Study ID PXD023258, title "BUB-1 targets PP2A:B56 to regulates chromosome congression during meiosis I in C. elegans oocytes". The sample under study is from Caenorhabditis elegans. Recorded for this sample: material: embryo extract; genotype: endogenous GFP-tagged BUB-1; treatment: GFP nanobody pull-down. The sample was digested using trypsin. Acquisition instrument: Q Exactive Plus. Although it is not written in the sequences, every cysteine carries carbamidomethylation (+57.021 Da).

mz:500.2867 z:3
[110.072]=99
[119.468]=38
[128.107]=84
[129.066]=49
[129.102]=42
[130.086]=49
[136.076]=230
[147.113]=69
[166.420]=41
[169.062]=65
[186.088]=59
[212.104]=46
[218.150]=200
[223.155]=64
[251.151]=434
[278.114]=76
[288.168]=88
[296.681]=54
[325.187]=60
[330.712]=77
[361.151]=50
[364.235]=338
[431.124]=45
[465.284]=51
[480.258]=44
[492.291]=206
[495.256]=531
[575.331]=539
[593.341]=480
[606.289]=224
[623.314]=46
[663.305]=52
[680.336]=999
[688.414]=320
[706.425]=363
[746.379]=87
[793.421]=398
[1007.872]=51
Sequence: LHIQTLIGQGGYAK
Chance of being right: 99%
Lower-ranked matches: none
Calculated monoisotopic mass: 1497.8304 Da; Precursor error: +5.3 ppm; Matched intensity: 88%; Bond coverage: 10 of 13; Taxon: Caenorhabditis elegans; Precursor neutral mass: 1497.838 Da; Order not fixed by the main ion series: L1-H2, G10-Y12
Labelled peaks: y1 at 147.11, y2 at 218.15, y5 at 495.26, y6 at 623.31, y7 at 680.34, y8 at 793.42, b2 at 251.15, b3 at 364.24, b4 at 492.29, b5 at 593.34, b6 at 706.43, y1-H2O at 129.10, y1-NH3 at 130.09, y6-NH3 at 606.29, y7-NH3 at 663.31, b5-H2O at 575.33, b5-H2O^2+ at 288.17, b6-H2O at 688.41, a2 at 223.16, int. GQ at 186.09, int. GGY at 278.11, int. HIQT at 480.26, H immonium at 110.07, Y immonium at 136.08